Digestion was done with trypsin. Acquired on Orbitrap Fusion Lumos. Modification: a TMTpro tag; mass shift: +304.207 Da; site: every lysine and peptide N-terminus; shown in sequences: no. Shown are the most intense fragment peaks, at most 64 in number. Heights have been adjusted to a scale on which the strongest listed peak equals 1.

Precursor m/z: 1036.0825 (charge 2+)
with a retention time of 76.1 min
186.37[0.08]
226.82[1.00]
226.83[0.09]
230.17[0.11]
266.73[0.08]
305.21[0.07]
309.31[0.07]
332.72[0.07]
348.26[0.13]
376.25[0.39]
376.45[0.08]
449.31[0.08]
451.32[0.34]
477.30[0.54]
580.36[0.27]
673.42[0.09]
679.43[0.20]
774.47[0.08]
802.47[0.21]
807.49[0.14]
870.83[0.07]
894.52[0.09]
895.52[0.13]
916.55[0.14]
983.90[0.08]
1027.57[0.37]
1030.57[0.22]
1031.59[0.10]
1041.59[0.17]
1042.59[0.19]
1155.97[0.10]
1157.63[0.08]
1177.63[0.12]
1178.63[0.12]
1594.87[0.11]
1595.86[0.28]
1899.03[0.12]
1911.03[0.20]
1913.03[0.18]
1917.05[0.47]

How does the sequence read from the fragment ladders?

Precursor (2+) at m/z 1036.0825: neutral mass 2070.150 Da.

y series | from C-terminus | start H2O + H+ (19.018):
y1 451.32: +432.30 = K(+304.21)
y2 580.36: +129.04 = E
y3 679.43: +99.07 = V
y4 807.49: +128.06 = Q
y5 894.52: +87.03 = S
y6 1041.59: +147.07 = F
y? 1594.87: +553.28 = a gap (residues unknown)
MH+ exceeds the last y ion by 476.29, corresponding to possibly A + T, after taking off the terminal +304.21

b ions, from the N-terminus, starting at a proton (1.007):
b1 376.25: +375.24 = A with the terminal +304.21
b2 477.30: +101.05 = T
b4 673.42: +196.12 = possibly P + V
b5 802.47: +129.05 = E
b7 1030.57: +228.10 = possibly D + L/I, or E + V, or M + P, or N + N
b8 1177.63: +147.06 = F

These steps get as far as AT[gap 196.12]E[gap 228.10]FSQVEK, leaving the gaps open.

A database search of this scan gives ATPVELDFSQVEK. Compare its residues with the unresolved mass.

- PV: calculated 196.121, observed 196.12
- LD: calculated 228.111, observed 228.10
Its calculated mass is 2070.149 Da, and the precursor gives 2070.150.

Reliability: very strong, 99%
What each peak is: tag ion = 305.21; a1 = 348.26; b1 = 376.25; a2 = 449.31; y1 = 451.32; b2 = 477.30; y2 = 580.36; b4 = 673.42; y3 = 679.43; a5 = 774.47; b5 = 802.47; y4 = 807.49; y5 = 894.52; parent-NH3++ = 1027.57; b7 = 1030.57; y6 = 1041.59; y6 iso1 = 1042.59; b8 = 1177.63; b8 iso1 = 1178.63; y11 = 1594.87